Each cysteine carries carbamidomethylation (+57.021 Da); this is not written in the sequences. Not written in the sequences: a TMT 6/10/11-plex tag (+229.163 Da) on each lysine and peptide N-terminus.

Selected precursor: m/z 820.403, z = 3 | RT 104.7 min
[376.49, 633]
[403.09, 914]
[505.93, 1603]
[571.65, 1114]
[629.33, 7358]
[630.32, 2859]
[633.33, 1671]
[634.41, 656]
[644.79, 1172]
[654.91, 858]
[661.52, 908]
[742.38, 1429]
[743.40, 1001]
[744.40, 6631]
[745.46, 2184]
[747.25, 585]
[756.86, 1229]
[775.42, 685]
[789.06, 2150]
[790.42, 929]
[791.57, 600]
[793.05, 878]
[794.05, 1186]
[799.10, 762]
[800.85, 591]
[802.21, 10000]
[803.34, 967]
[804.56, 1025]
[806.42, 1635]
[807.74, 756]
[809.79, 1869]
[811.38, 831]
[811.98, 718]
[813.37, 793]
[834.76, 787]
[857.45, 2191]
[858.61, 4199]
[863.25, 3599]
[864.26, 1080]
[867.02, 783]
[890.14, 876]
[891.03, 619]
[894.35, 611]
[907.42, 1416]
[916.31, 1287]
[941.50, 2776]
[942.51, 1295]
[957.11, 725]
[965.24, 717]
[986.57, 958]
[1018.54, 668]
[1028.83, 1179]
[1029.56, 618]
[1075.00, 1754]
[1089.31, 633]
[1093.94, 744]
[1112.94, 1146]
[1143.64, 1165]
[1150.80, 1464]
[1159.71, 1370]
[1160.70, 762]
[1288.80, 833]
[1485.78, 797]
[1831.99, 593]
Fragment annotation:
y3 +EVR: 403.09
y6 +DPE: 744.40
y7 +L: 857.45
y8 +E: 986.57
b5: 742.38
b6 +A: 813.37
b7 +Q: 941.50
b9 +SM: 1159.71
b10²⁺ +E: 644.79
b13²⁺ +GQE: 802.21
b14²⁺ +L: 858.61
b17²⁺ +DPE: 1028.83
b13-H2O²⁺: 793.05
y5 or b4: 629.33
y16²⁺ or b15²⁺: 916.31
y6 M+1: 745.46
b7 M+1: 942.51
b9 M+1: 1160.70
Top hit: AQAELAQSMEGQELDPEEVR (99%)
Modified residues: only the fixed ones
Elemental formula: C99[13C]4H168N27[15N]O39S
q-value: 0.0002
Protein: Myosin-2 heavy chain (PAPYR_185, A0ABQ8UV24)
Taxon: Paratrimastix pyriformis
Neutral mass: 2458.187 Da
Order not shown by the fragments: A1-L5, S8-M9, G11-Q12, D15-E17, E18-R20

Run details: Species: Paratrimastix pyriformis. Recorded for this sample: material: cells; tmt channels: differential centrifugation subcellular fractions (LOPIT). Proteolytic enzyme: trypsin. Fragmentation: CID; instrument: Orbitrap Fusion. The fragment scans are low resolution (about ±0.5 m/z).